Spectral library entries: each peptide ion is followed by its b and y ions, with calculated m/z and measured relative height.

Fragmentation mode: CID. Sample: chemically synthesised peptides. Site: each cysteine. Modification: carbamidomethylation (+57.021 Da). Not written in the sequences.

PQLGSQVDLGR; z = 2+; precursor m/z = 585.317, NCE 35
175.1190 [2] y1
226.1186 [50] b2
232.1404 [6] y2
339.2027 [22] b3
345.2245 [41] y3
387.7089 [1] y7++
396.2242 [4] b4
416.2196 [1] y8++
460.2514 [19] y4
472.7616 [5] y9++
483.2562 [7] b5
536.7909 [15] y10++
559.3198 [39] y5
611.3148 [5] b6
687.3784 [11] y6
710.3832 [6] b7
774.4105 [16] y7
825.4101 [30] b8
831.4319 [72] y8
938.4942 [3] b9
944.5160 [100] y9
995.5156 [1] b10
1072.5746 [5] y10

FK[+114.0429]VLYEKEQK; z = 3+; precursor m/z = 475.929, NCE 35
147.1128 [5] y1
195.6104 [3] b2++
266.6581 [12] y4++
275.1714 [29] y2
301.6867 [1] b4++
331.1794 [6] y5++
383.2183 [2] b5++
390.2136 [26] b2
404.2140 [17] y3
412.7111 [39] y6++
447.7396 [5] b6++
469.2531 [11] y7++
489.2820 [19] b3
511.7871 [4] b7++
518.7873 [100] y8++
532.3090 [30] y4
576.3084 [63] b8++
602.3660 [37] b4
639.8563 [28] y9++
640.3377 [36] b9++
661.3515 [28] y5
765.4294 [16] b5
824.4149 [25] y6
894.4720 [13] b6
937.4989 [4] y7
1022.5670 [2] b7
1036.5674 [2] y8

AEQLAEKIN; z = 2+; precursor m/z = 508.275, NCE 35
201.0870 [22] b2
246.1448 [9] y2
329.1456 [23] b3
374.2398 [20] y3
385.7058 [6] b7++
408.2347 [100] y7++
442.2296 [43] b4
472.7560 [31] y8++
503.2824 [11] y4
513.2667 [2] b5
574.3195 [50] y5
642.3093 [26] b6
687.4036 [26] y6
770.4043 [16] b7
815.4622 [15] y7
883.4883 [66] b8

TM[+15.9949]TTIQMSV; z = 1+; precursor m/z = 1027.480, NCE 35
464.2173 [6] y4
564.2698 [7] b5
577.3014 [1] y5
678.3491 [2] y6
692.3284 [9] b6
779.3968 [6] y7
823.3688 [100] b7
910.4009 [16] b8

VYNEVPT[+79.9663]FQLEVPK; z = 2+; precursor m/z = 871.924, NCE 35
244.1656 [1] y2
343.2340 [13] y3
377.1819 [3] b3
430.7475 [2] y7++
472.2766 [2] y4
506.2245 [14] b4
569.7808 [2] y9++
585.3607 [8] y5
605.2930 [32] b5
619.3151 [1] y10++
683.8364 [13] y11++
702.3457 [2] b6
713.4192 [9] y6
740.8578 [11] y12++
822.3895 [27] y13++
860.4876 [4] y7
1030.4281 [3] b8
1041.5016 [12] y8
1138.5544 [100] y9
1158.4867 [2] b9
1237.6228 [9] y10
1366.6654 [1] y11
1400.6134 [4] b11
1480.7084 [1] y12
1499.6818 [8] b12

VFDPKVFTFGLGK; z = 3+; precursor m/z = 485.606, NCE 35
247.1441 [21] b2
362.1711 [37] b3
374.2398 [4] y4
385.2158 [1] y7++
417.2314 [2] b7++
434.7500 [1] y8++
467.7553 [3] b8++
498.7975 [3] y9++
521.3082 [4] y5
547.3239 [100] y10++
587.3188 [2] b5
604.8373 [73] y11++
622.3559 [4] y6
678.3715 [53] y12++
769.4243 [3] y7
868.4927 [3] y8

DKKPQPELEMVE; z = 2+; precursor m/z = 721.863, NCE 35
244.1292 [7] b2
247.1288 [7] y2
347.6978 [1] b6++
372.2242 [7] b3
378.1693 [6] y3
412.2191 [2] b7++
468.7611 [2] b8++
469.2769 [8] b4
507.2119 [4] y4
533.2824 [5] b9++
597.3355 [31] b5
598.8026 [22] b10++
600.3025 [10] y10++
620.2960 [5] y5
648.3369 [100] b11++
664.3500 [57] y11++
694.3882 [14] b6
823.4308 [7] b7
846.3914 [35] y7
936.5149 [19] b8
974.4500 [2] y8
1065.5575 [20] b9
1071.5027 [29] y9
1196.5980 [18] b10
1199.5977 [16] y10
1295.6664 [5] b11

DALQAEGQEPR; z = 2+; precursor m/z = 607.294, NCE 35
175.1190 [3] y1
187.0713 [6] b2
272.1717 [66] y2
300.1554 [29] b3
358.1721 [1] y6++
393.6907 [1] y7++
401.2143 [47] y3
428.2140 [27] b4
457.7200 [39] y8++
499.2511 [45] b5
514.2620 [53] y9++
529.2729 [14] y4
549.7805 [4] y10++
586.2944 [89] y5
628.2937 [46] b6
685.3151 [8] b7
715.3369 [67] y6
786.3741 [100] y7
813.3737 [30] b8
914.4326 [40] y8
942.4163 [56] b9
1027.5167 [1] y9
1039.4691 [2] b10

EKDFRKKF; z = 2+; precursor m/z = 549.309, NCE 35
166.0863 [1] y1
258.1448 [4] b2
294.1812 [9] y2
363.2265 [2] y5++
373.1718 [11] b3
402.7218 [7] b6++
420.7400 [13] y6++
422.2762 [2] y3
466.7693 [100] b7++
484.7874 [28] y7++
578.3773 [2] y4
676.3413 [9] b5
725.4457 [26] y5
804.4363 [16] b6
840.4727 [35] y6
932.5312 [6] b7

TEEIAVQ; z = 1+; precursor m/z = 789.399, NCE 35
317.1819 [3] y3
360.1401 [4] b3
430.2660 [2] y4
473.2242 [7] b4
544.2613 [25] b5
559.3086 [3] y5
643.3297 [100] b6